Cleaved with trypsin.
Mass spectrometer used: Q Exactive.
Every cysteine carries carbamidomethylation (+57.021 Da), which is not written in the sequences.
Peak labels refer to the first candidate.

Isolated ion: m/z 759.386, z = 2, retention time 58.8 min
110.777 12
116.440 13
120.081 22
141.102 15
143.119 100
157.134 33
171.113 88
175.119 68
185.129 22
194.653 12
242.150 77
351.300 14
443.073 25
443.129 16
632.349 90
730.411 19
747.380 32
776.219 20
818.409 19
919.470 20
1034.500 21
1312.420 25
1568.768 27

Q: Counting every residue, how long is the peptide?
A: 14 residues in total.

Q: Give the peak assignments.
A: {"143.119": "a2", "157.134": "IA-CO internal", "171.113": "b2", "175.119": "y1", "185.129": "IA internal", "242.150": "b3", "632.349": "y5", "747.380": "y6", "818.409": "y7", "919.470": "y8", "1034.500": "y9"}

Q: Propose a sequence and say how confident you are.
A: {"GIALEDTAN[Deamidated]GTLWR": "99%"}

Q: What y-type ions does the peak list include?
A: y1, y5, y6, y7, y8 and y9.

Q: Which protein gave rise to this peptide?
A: Cysteine--tRNA ligase (cysS, A0AA87TGE6, Treponema medium), residues 472 to 485.

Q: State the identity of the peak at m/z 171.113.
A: Ion: b2. m/z: 171.113. Corresponds to the first 2 residues (GI), charge 1+.

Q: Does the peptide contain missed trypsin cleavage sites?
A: No missed sites.